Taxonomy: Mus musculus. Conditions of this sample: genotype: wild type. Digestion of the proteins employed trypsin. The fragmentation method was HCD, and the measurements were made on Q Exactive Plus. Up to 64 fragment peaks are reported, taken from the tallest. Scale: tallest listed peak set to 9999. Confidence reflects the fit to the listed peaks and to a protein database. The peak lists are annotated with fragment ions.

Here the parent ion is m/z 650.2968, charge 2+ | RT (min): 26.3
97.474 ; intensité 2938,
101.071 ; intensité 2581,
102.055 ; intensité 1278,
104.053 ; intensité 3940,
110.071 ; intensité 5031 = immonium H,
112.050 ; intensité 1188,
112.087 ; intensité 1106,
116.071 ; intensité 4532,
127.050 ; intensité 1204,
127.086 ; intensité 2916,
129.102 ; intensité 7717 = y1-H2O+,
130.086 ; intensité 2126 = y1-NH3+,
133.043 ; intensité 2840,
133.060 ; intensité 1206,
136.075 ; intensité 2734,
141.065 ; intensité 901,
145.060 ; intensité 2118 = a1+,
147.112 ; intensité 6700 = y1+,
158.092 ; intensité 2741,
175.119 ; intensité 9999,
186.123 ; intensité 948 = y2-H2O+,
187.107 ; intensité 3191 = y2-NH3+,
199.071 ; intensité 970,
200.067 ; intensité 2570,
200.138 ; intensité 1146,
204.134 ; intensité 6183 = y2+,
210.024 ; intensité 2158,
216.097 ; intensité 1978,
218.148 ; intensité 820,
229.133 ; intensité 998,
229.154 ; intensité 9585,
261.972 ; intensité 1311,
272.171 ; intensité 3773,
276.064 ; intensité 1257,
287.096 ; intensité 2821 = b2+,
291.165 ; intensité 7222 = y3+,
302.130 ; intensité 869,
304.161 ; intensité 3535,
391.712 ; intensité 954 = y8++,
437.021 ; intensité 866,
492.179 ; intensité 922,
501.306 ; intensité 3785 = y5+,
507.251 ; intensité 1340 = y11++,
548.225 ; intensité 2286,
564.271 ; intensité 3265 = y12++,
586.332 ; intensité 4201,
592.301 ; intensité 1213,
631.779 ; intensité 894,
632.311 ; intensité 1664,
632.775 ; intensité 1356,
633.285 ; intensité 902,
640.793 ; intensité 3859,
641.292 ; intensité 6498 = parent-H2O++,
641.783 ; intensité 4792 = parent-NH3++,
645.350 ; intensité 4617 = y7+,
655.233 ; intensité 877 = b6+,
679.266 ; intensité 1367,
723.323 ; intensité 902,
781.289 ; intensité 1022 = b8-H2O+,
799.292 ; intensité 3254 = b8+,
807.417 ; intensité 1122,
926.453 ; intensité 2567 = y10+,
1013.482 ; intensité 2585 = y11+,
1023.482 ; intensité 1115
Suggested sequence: [+57.0215]-DNSGSHGSPISGK (moderate); alternatively D[+57.0215]NSGSHGSPISGK (very low)
The fragments leave the site open.
Source protein: Phytanoyl-CoA hydroxylase-interacting protein-like (Phyhipl, Q8BGT8)
Position in protein: 211-223
Protein's organism: Mus musculus
Precursor neutral mass: 1298.579 Da